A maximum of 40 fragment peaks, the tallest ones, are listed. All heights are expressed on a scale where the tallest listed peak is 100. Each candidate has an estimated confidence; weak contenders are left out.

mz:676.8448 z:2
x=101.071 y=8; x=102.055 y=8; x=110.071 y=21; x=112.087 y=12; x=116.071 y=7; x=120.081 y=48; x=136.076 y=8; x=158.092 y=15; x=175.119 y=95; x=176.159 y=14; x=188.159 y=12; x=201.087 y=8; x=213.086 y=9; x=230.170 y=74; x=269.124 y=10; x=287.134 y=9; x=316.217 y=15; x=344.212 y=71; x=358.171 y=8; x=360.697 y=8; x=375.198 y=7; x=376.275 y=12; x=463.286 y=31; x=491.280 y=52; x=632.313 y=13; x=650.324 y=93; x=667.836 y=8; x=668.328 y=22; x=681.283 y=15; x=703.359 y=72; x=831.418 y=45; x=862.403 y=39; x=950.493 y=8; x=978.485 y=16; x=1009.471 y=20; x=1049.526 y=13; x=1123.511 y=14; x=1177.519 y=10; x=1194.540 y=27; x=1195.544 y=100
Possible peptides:
* [+229.1629]-NFPDQFAER (high, 99%)
PTMs: a TMT 6/10/11-plex tag on the N-terminus; Formula: C58[13C]4H90N15[15N]O18; Calculated monoisotopic mass: 1351.6724 Da; Share of listed intensity explained: 76%; Cleavages seen: 7 of 8; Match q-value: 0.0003; Organism: Nematostella vectensis
Matched peaks:
  175.119 y(1)
  650.324 y(5)
  230.170 cleaved tag
  703.359 b(4)
  344.212 b(1)
  491.280 b(2)
  120.081 immonium F
  831.418 b(5)
  862.403 y(7)
  463.286 a(2)
  668.328 precursor-17^2+
  1009.471 y(8)
  978.485 b(6)
  316.217 a(1)
  158.092 y(1)-17
  632.313 y(5)-18
  1049.526 b(7)
  112.087 immonium R-17
  287.134 y(2)-17
  213.086 internal PD
  950.493 a(6)
  358.171 y(3)-17
  201.087 internal AE
  102.055 immonium E
  667.836 precursor-18^2+
  101.071 immonium Q
  375.198 y(3)

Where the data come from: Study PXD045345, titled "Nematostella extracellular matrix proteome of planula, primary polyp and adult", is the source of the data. Taxon: Nematostella vectensis. Conditions of this sample: material: decellularized mesoglea (extracellular matrix). Digestion was done with trypsin. The experiment used Q Exactive as its mass spectrometer.